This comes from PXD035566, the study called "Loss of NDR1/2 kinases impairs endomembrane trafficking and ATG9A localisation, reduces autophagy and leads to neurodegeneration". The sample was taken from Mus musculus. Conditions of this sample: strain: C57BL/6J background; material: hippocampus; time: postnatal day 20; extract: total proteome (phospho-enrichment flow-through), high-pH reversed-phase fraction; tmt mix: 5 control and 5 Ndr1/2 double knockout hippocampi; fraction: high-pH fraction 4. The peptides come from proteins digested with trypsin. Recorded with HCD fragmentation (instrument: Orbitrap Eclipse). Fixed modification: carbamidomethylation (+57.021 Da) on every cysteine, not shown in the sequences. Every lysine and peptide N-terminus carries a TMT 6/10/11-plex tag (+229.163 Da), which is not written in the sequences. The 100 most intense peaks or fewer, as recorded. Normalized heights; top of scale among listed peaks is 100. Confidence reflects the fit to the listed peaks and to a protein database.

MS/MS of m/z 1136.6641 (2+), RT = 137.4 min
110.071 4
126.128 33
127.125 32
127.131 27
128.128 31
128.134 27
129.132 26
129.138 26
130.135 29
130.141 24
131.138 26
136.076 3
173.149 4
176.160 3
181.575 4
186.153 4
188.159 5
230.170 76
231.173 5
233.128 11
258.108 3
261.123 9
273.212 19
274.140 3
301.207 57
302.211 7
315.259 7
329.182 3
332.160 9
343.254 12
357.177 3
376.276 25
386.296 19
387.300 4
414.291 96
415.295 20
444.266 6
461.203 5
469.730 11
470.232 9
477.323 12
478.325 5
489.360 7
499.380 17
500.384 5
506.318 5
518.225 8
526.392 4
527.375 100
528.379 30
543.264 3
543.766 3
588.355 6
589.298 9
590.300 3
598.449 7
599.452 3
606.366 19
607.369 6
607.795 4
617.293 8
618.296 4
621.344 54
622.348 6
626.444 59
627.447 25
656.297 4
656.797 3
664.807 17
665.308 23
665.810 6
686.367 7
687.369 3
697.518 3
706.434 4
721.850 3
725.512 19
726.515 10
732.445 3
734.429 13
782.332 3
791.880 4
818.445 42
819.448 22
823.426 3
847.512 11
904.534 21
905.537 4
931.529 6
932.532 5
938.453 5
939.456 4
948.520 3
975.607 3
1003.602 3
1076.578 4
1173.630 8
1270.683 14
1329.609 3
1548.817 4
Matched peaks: 376.276 [y1] | 477.323 [y2] | 606.366 [y3] | 818.445 [y5] | 931.529 [y6] | 301.207 [b1] | 414.291 [b2] | 527.375 [b3] | 626.444 [b4] | 725.512 [b5] | 588.355 [y3-H2O] | 1270.683 [y10-NH3] | 273.212 [a1] | 386.296 [a2] | 499.380 [a3] | 598.449 [a4] | 697.518 [a5] | 233.128 [int(PY-CO)] | 258.108 [int(AEG)] | 261.123 [int(PY)] | 332.160 [int(PYA)] | 357.177 [int(AEGV)] | 461.203 [int(PYAE)] | 518.225 [int(PYAEG)] | 617.293 [int(PYAEGV)] | 136.076 [immonium Y] | 230.170 [whole tag] | 126.128 [reporter ion] | 127.125 [reporter ion] | 127.131 [reporter ion] | 128.128 [reporter ion] | 128.134 [reporter ion] | 129.132 [reporter ion] | 129.138 [reporter ion] | 130.135 [reporter ion] | 130.141 [reporter ion] | 131.138 [reporter ion] | 231.173 [whole tag M+1] | 302.211 [b1 M+1] | 387.300 [a2 M+1] | 415.295 [b2 M+1] | 478.325 [y2 M+1] | 500.384 [a3 M+1] | 528.379 [b3 M+1] | 599.452 [a4 M+1] | 607.369 [y3 M+1] | 618.296 [int(PYAEGV) M+1] | 627.447 [b4 M+1] | 726.515 [b5 M+1] | 819.448 [y5 M+1] | 932.532 [y6 M+1]
Candidates, best first:
- ALIVVPYAEGVIPDETK (99%)
Mods: only the fixed ones; Calculated mass: 2271.3132 Da; Precursor mass error: +0.2 ppm; Intensity explained: 76%; Backbone bonds with an ion: 10 of 16; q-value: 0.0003; Protein: Serine and arginine-rich splicing factor 11 (Srsf11, E9Q6E5); Residues: 132-148; Taxon: Mus musculus; Observed mass: 2271.314 Da
Likely co-fragmented peptide: LYDILGVPPGASENELK (2+, m/z 1137.14): 489.360 [y2] | 506.318 [b2] | 621.344 [b3] | 732.445 [y4] | 734.429 [b4] | 847.512 [b5] | 904.534 [b6] | 948.520 [y6] | 1003.602 [b7] | 1076.578 [y8] | 1173.630 [y9]